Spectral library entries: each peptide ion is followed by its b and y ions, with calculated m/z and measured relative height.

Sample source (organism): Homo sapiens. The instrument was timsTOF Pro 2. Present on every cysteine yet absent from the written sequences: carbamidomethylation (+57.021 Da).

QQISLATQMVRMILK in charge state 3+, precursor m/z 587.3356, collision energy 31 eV
> 257.124;19 [b2+]
> 260.197;22 [y2+]
> 373.281;20 [y3+]
> 380.249;2 [y6++]
> 504.321;9 [y4+]
> 509.799;20 [y8++]
> 560.323;24 [y9++]
> 595.841;53 [y10++]
> 641.362;4 [b6+]
> 652.383;34 [y11++]
> 660.423;16 [y5+]
> 694.363;17 [b12++]
> 695.899;100 [y12++]
> 742.409;16 [b7+]
> 752.441;67 [y13++]
> 759.491;24 [y6+]
> 816.470;18 [y14++]
> 890.531;23 [y7+]
> 1018.590;26 [y8+]
> 1100.577;10 [b10+]
> 1119.638;19 [y9+]
> 1190.675;11 [y10+]

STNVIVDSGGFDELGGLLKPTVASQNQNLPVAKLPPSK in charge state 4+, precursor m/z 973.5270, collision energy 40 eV
> 303.130;43 [b3+]
> 402.198;71 [b4+]
> 515.282;73 [b5+]
> 614.351;43 [b6+]
> 669.429;21 [y6+]
> 729.378;55 [b7+]
> 873.431;42 [b9+]
> 930.453;48 [b10+]
> 1000.520;91 [b20++]
> 1059.108;94 [y20++]
> 1077.521;81 [b11+]
> 1100.578;51 [b22++]
> 1179.613;100 [b24++]
> 1192.548;31 [b12+]
> 1364.693;32 [b27++]
> 1491.696;25 [b15+]

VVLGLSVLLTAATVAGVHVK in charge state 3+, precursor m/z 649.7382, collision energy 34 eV
> 539.330;63 [y5+]
> 610.367;65 [y6+]
> 810.483;85 [y8+]
> 875.035;100 [y18++]
> 881.520;40 [y9+]
> 952.557;19 [y10+]
> 1053.605;30 [y11+]
> 1166.689;54 [y12+]
> 1279.773;56 [y13+]

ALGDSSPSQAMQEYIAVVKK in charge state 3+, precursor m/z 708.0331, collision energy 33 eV
> 357.177;14 [b4+]
> 473.345;24 [y4+]
> 531.241;12 [b6+]
> 539.319;22 [y9++]
> 604.839;16 [y10++]
> 628.294;22 [b7+]
> 640.358;34 [y11++]
> 704.387;40 [y12++]
> 796.429;33 [y14++]
> 820.529;13 [y7+]
> 839.945;41 [y15++]
> 843.384;13 [b9+]
> 883.461;32 [y16++]
> 914.421;21 [b10+]
> 949.572;19 [y8+]
> 969.485;100 [y18++]
> 1045.462;17 [b11+]
> 1077.630;30 [y9+]

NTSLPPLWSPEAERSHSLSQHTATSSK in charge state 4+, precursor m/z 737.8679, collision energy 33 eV
> 303.130;91 [b3+]
> 416.214;57 [b4+]
> 473.733;7 [y9++]
> 513.267;97 [b5+]
> 594.309;57 [y6+]
> 863.927;76 [y16++]
> 901.945;100 [b16++]
> 1020.491;63 [y19++]
> 1093.568;70 [b10+]
> 1113.530;50 [y20++]
> 1218.599;71 [y22++]
> 1267.125;89 [y23++]

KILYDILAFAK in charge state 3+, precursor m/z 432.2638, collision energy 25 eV
> 355.270;100 [b3+]
> 365.218;70 [y3+]
> 436.255;72 [y4+]
> 518.334;16 [b4+]
> 549.340;30 [y5+]
> 633.361;59 [b5+]
> 746.445;53 [b6+]